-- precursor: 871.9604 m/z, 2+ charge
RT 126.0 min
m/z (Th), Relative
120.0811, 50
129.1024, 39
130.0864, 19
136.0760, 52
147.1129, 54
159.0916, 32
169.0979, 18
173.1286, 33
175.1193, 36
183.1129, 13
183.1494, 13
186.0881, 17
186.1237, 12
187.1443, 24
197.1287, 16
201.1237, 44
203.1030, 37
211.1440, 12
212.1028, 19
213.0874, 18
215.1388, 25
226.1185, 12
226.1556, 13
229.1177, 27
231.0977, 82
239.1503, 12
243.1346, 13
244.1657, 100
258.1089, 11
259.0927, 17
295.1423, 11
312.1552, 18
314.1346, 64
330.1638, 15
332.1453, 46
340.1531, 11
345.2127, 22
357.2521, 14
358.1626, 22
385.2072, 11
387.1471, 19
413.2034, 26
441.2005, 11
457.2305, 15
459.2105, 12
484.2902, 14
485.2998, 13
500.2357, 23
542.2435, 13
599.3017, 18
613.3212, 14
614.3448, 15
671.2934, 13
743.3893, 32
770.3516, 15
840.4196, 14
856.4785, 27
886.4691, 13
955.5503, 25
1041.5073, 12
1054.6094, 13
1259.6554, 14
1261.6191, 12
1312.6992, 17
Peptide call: TETVEEVVIEEQIPK (prob. 99%)
Monoisotopic mass: 1741.8986 Da
Error: +4.4 ppm
Explained intensity: 68%
Bond coverage: 12 of 14
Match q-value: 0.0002
Protein: AAA domain-containing protein (CELE_F16B12.6, Q93520)
Position in protein: 1217-1231
Observed mass: 1741.906 Da
Order not shown by the fragments: T1-E2
Annotated peaks: 129.1024: y1-H2O | 130.0864: y1-NH3 | 147.1129: y1 | 173.1286: internal TV-CO | 183.1129: internal TV-H2O | 183.1494: internal IP-CO | 201.1237: internal TV | 203.1030: a2 | 211.1440: internal IP | 213.0874: b2-H2O | 215.1388: internal IE-CO | 226.1556: y2-H2O | 229.1177: internal VE | 231.0977: b2 | 243.1346: internal IE | 244.1657: y2 | 258.1089: internal EQ | 259.0927: internal EE | 312.1552: internal ETV-H2O | 314.1346: b3-H2O | 330.1638: internal ETV | 332.1453: b3 | 340.1531: internal VEE-H2O | 357.2521: y3 | 358.1626: internal VEE | 413.2034: b4-H2O | 457.2305: internal VEEV | 459.2105: internal ETVE | 485.2998: y4 | 500.2357: internal IEEQ | 542.2435: b5-H2O | 614.3448: y5 | 671.2934: b6-H2O | 743.3893: y6 | 770.3516: b7-H2O | 856.4785: y7 | 955.5503: y8 | 1054.6094: y9 | 1312.6992: y11

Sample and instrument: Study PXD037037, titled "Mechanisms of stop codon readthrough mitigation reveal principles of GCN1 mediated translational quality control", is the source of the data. Species in the dataset: Caenorhabditis elegans and Homo sapiens. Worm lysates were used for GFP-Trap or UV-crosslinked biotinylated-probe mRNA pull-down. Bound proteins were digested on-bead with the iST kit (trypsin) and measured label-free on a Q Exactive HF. Proteolytic enzyme: trypsin. Fragment spectra were generated by HCD and measured on Q Exactive HF.